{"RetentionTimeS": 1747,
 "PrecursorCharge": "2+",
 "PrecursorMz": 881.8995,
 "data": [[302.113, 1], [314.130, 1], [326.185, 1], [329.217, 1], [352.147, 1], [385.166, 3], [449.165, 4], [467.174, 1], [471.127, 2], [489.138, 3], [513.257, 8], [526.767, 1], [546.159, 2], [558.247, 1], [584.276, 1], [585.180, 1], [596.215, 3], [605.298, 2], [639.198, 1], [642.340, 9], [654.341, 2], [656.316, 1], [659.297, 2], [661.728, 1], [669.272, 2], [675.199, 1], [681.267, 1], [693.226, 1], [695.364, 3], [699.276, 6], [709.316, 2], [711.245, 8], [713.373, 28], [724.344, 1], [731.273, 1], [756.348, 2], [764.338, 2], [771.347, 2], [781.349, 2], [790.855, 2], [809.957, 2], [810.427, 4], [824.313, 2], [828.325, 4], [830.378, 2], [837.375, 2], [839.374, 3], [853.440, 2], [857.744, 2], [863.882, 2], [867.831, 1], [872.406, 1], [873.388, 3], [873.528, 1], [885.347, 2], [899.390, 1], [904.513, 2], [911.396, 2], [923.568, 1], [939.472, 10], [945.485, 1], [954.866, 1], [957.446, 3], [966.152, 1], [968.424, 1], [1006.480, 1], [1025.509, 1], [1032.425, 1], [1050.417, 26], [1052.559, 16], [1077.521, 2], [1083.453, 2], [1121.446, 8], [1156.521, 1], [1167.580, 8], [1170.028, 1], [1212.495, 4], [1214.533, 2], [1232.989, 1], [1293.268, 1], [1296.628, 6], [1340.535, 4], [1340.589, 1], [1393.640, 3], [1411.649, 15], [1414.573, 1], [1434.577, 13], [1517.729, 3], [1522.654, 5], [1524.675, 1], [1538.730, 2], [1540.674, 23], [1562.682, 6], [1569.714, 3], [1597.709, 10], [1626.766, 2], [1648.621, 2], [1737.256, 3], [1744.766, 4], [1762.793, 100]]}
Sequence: SLKPSEAPELDEDEGF, probability 99%
Monoisotopic mass: 1761.7945 Da | Matched intensity: 73% | Bond coverage: 12 of 15 | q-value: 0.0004 | Source protein: Lymphocyte-specific protein 1 (LSP1, P33241) | Position in protein: 66-81 | Species: Homo sapiens | Neutral mass: 1761.784 Da
Interpreted peaks: y3 (352.147), y4 (467.174), y5 (596.215), y6 (711.245), y7 (824.313), y9 (1050.417), y10 (1121.446), y13 (1434.577), y14 (1562.682), b3 (329.217), b6 (642.340), b7 (713.373), b8 (810.427), b9 (939.472), b10 (1052.559), b11 (1167.580), b12 (1296.628), b13 (1411.649), b14 (1540.674), b15 (1597.709), y4-H2O (449.165), y6-H2O (693.226), y9-H2O (1032.425), b7-H2O (695.364), b13-H2O (1393.640), b14-H2O (1522.654), b15-NH3++ (790.855), a15 (1569.714), precursor-NH3++ (873.388), precursor (1762.793), internal PSE (314.130), internal PSEA (385.166), internal DEDE (489.138), internal PELDED (699.276)

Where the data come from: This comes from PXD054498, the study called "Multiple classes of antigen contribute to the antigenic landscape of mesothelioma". The sample comes from Homo sapiens. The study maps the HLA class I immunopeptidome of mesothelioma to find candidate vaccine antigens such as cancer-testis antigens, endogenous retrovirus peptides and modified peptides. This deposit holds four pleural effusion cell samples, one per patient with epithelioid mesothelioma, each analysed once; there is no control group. No protease was added before measurement. Source instrument: Bruker Daltonics timsTOF series.